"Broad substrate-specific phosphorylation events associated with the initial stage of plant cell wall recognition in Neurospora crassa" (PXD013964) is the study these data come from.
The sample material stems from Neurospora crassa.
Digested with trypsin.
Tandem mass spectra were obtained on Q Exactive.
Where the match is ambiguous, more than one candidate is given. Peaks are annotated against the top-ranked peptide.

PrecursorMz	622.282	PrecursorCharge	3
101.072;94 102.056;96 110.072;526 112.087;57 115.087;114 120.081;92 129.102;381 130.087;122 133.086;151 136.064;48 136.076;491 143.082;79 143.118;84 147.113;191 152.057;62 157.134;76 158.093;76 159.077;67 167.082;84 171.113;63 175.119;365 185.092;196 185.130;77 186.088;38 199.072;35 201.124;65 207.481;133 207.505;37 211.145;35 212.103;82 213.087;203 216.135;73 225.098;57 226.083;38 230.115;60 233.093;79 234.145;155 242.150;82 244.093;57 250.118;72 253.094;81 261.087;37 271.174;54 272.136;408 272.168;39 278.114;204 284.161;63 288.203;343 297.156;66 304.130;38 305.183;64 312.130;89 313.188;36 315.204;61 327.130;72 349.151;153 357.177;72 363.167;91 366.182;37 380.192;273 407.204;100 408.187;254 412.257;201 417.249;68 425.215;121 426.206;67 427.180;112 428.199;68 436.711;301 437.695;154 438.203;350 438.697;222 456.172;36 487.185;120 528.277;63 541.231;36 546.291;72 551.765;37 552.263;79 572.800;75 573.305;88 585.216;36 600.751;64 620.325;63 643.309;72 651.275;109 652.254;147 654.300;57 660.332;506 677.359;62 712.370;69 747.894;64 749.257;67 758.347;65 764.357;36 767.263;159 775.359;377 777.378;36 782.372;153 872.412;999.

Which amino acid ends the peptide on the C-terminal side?
Arginine, i.e. R.

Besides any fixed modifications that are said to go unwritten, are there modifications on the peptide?
Yes. Modification(s): phosphorylation on S3.

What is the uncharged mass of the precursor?
1863.824 Da. Working: subtract the proton mass 1.00728 from the m/z, then multiply by 3.

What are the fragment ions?
y1 +R	175.119
y2 +L	288.203
y3 +E	417.249
y4 +E	546.291
y5 +N	660.332
y6 +D	775.359
y7 +P	872.412
y7^2	436.711
b6	767.263
y1-NH3	158.093
y2-NH3	271.174
y4-H2O	528.277
y5-NH3	643.309
y7-NH3^2	428.199
b2-H2O	225.098
b2-NH3	226.083
b3-H3PO4	312.130
b4-H3PO4	425.215
b6-H2O	749.257
b7-H3PO4	782.372
a1	101.072
int PDN	327.130
int PDNE	456.172
int PDNEE	585.216
imm. E	102.056
imm. R-NH3	112.087

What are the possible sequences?
QNS[+79.9663]IEDLIPDNEELR (99%)

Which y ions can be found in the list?
y1, y2, y3, y4, y5, y6 and y7.

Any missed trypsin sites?
It has none.

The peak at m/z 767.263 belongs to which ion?
m/z 767.263 corresponds to b6, i.e. the first 6 residues (QNSIED), charge 1+.